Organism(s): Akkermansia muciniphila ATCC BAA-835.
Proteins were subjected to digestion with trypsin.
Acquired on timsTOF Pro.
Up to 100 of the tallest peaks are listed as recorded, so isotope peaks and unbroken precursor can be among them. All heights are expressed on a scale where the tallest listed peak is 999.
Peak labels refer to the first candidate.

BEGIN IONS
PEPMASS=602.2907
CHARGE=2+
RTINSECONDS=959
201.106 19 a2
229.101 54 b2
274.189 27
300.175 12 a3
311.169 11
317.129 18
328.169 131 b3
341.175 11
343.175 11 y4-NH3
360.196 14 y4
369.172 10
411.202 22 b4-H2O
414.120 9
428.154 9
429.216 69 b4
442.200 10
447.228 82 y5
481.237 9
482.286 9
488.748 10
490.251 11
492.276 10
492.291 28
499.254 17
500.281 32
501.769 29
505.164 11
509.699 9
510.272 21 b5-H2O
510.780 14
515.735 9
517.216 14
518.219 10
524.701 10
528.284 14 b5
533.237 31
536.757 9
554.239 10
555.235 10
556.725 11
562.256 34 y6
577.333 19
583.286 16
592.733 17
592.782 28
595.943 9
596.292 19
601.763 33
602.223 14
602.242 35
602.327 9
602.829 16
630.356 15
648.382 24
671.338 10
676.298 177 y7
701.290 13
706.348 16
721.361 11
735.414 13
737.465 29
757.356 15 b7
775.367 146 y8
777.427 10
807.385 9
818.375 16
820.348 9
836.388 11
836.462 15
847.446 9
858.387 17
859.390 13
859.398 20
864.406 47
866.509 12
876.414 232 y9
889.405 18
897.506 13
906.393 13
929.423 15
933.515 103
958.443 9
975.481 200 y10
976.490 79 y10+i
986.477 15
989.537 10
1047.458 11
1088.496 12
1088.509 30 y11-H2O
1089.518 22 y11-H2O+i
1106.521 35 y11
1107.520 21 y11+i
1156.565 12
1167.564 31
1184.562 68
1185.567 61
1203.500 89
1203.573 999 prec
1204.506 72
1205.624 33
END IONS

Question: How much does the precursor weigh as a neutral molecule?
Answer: 1202.567 Da, which is the difference m/z − 1.00728 multiplied by 2.

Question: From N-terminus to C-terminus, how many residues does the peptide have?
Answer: The peptide is 12 residues long.

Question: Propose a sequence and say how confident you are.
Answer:
  PMVTVNDSGGAR [99%]

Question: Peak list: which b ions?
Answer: b2, b3, b4, b5 and b7.

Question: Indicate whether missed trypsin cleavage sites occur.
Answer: It has none.

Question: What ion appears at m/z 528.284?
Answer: m/z 528.284 is assigned as b5, that is, the first 5 residues (PMVTV), charge 1+.